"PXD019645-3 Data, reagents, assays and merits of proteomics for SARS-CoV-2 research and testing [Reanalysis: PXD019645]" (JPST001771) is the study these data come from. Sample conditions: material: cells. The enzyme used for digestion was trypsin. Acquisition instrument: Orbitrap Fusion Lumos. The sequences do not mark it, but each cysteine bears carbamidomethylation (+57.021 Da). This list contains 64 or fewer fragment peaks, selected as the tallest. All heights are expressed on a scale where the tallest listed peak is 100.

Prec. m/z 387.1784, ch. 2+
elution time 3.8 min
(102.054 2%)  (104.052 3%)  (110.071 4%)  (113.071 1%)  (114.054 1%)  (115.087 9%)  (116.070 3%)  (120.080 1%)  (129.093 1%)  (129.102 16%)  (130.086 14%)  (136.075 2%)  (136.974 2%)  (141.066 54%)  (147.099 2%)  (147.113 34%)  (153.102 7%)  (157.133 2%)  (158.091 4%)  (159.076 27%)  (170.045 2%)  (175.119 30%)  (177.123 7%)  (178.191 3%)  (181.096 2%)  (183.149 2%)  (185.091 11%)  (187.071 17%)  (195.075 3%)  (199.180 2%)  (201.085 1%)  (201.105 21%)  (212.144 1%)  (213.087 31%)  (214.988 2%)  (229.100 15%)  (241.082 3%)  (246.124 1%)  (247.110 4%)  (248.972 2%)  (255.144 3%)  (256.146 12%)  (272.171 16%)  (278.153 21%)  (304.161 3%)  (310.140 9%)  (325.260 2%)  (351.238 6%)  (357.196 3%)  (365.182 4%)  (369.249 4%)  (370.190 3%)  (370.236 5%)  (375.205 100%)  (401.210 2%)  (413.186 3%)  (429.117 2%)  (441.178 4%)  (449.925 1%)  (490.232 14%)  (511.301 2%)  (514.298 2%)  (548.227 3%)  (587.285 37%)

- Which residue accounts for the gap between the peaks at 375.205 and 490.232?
  Between the peaks lies a gap of 115.027, matching aspartate (D), for which the residue mass is 115.027.

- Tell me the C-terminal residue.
  Lysine (K)

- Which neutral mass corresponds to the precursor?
  Mass (neutral) 772.342 Da, computed as (m/z − 1.00728) × 2.

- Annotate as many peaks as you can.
  * 147.11 = y1 +K
* 278.15 = y2 +M
* 375.21 = y3 +P
* 490.23 = y4 +D
* 587.29 = y5 +P
* 187.07 = b2 +AD
* 129.10 = y1-18
* 130.09 = y1-17
* 357.20 = y3-18
* 159.08 = a2
* 185.09 = int(DP-28)
* 201.11 = int(PM-28)
* 213.09 = int(DP)
* 229.10 = int(PM)
* 310.14 = int(PDP)
* 441.18 = int(PDPM)
* 104.05 = immonium M

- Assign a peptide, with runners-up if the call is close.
    ADPDPMK	98%

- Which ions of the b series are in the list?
  b2.

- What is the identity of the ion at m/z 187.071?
  The ion b2 accounts for m/z 187.071: the first 2 residues (AD), charge 1+.